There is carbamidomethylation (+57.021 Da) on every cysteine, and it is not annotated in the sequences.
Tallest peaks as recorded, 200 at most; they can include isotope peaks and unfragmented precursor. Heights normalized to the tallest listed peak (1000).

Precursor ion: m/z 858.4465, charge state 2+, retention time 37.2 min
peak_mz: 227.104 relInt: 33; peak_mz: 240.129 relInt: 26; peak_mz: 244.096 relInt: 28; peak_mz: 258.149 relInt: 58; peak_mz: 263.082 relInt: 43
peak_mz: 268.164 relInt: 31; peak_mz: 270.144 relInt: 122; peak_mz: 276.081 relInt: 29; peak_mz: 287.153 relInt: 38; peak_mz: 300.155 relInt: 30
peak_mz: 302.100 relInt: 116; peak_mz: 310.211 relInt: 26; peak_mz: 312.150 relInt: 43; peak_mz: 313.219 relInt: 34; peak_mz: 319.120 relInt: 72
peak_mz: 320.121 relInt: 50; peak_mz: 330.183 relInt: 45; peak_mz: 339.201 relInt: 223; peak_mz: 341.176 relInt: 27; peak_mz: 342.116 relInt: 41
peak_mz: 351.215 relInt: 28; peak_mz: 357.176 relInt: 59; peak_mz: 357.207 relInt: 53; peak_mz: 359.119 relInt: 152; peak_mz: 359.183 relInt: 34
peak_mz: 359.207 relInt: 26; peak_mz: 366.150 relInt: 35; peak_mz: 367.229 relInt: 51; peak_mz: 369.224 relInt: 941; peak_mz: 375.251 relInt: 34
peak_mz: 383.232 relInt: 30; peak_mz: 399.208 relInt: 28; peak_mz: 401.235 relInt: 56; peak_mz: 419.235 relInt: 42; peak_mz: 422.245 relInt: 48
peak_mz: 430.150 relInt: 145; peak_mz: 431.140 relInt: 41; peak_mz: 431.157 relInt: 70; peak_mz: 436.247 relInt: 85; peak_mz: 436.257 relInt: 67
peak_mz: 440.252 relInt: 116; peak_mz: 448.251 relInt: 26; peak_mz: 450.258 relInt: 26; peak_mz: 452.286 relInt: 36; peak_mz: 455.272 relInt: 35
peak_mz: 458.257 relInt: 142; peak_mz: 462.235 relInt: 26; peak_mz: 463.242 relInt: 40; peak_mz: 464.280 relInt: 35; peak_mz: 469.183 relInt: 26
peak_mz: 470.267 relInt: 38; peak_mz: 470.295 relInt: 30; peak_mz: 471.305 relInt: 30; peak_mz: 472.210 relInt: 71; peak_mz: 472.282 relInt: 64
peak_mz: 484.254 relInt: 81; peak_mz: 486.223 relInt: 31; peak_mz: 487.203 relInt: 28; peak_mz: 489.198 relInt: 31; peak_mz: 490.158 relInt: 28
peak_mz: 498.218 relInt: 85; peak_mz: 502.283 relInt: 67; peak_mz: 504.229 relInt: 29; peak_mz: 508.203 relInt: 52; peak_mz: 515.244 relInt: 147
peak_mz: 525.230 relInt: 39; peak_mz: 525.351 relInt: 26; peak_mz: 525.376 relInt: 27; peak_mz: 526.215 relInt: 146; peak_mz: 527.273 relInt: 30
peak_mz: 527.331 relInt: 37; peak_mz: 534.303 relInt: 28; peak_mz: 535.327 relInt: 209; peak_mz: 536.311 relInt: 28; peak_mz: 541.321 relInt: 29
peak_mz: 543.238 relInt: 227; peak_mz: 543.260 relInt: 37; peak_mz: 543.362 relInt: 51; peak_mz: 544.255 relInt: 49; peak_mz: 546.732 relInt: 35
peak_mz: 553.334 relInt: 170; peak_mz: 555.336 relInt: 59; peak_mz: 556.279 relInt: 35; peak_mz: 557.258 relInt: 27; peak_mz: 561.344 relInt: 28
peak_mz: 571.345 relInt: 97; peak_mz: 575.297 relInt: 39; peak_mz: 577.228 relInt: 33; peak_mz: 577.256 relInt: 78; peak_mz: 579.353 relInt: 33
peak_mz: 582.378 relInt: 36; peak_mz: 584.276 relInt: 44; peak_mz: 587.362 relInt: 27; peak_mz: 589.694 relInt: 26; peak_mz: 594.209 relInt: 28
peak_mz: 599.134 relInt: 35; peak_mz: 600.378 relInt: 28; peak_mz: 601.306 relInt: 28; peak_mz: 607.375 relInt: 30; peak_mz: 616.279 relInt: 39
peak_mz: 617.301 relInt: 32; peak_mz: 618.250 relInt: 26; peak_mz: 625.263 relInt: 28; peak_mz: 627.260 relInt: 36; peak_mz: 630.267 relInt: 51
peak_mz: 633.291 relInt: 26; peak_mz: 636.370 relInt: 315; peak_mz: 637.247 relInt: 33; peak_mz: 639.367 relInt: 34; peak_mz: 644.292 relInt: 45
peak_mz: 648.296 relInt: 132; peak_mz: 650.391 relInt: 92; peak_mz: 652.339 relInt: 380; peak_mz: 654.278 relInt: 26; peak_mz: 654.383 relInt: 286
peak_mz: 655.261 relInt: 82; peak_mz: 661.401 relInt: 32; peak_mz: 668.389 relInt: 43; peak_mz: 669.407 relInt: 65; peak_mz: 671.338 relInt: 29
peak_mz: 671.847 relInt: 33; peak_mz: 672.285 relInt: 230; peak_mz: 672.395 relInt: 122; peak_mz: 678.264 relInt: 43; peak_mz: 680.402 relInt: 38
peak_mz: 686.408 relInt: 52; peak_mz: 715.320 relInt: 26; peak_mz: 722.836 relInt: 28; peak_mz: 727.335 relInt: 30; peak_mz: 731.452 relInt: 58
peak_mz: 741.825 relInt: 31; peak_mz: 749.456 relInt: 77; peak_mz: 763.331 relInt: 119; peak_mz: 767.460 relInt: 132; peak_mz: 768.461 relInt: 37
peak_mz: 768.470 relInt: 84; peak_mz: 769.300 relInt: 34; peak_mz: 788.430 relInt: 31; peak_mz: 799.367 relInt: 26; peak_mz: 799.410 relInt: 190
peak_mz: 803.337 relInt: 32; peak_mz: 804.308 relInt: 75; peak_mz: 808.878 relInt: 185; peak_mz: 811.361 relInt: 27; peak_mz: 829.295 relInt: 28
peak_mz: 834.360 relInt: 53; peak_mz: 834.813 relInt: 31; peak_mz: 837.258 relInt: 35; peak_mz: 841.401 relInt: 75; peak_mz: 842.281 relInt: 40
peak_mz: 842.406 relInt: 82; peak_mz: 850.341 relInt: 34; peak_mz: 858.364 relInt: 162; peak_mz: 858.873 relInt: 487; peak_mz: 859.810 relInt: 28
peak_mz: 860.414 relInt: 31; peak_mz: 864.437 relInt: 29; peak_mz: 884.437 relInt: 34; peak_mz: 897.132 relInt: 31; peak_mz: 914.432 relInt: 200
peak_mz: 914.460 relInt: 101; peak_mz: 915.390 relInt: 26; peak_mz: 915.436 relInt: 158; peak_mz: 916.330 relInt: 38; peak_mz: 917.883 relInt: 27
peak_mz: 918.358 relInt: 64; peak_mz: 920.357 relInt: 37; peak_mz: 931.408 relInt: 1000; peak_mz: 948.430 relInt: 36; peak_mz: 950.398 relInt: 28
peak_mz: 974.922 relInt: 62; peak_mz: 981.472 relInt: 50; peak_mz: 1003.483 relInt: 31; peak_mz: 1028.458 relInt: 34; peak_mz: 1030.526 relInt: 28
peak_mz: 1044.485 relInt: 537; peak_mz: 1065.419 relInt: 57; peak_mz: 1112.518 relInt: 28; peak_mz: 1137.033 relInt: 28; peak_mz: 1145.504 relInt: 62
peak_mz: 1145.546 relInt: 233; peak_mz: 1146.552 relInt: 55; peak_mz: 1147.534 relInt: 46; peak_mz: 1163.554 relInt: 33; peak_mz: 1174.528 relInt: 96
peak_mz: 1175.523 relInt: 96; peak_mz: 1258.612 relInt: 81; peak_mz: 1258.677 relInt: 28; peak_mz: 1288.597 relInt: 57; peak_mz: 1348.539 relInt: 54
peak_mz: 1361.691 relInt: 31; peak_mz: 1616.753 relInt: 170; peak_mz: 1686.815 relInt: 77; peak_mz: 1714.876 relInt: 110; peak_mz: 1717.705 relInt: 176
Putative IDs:
1. AVSVTITLPADADGETR [confident, 99%]
Mods: none | Elemental formula: C72H122N20O28 | Bond coverage: 11 of 16 | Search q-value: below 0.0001 | Protein match: PDZ domain trypsin-like serine protease (CCNA_03396, A0A0H3CET4) | Location: 48-64 | Taxon: Caulobacter vibrioides | Residues the ladder does not order: A1-S3, G14-R17
Annotation:
258.149  b3
339.201  b4-H2O
357.207  b4
359.119  internal DADG
383.232  internal TLPA
440.252  b5-H2O
458.257  b5
462.235  y4
553.334  b6-H2O
571.345  b6
577.256  y5
648.296  y6
654.383  b7-H2O
671.338  y13-H2O 2+
672.395  b7
763.331  y7
767.460  b8-H2O
768.461  b8-H2O M+1
768.470  b8-H2O M+1
834.360  y8
931.408  y9
1044.485  y10
1145.546  y11
1146.552  y11 M+1
1258.612  y12
Further peaks fit a co-eluting peptide: ADDQLEMDFPADPPR, 2+, precursor 858.88. Ions: b3 302.100, y3 369.224, y4 484.254, b5 543.238, y6 652.339, b6 672.285, y7 799.410, y8 914.432, b9 1065.419, b12 1348.539

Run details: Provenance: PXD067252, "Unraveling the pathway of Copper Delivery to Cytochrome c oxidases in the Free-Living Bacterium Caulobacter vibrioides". The specimen is from Caulobacter vibrioides NA1000. Sample details: strain: NA1000; material: whole cells. Peptides were generated by digestion with trypsin. Acquired on timsTOF Pro.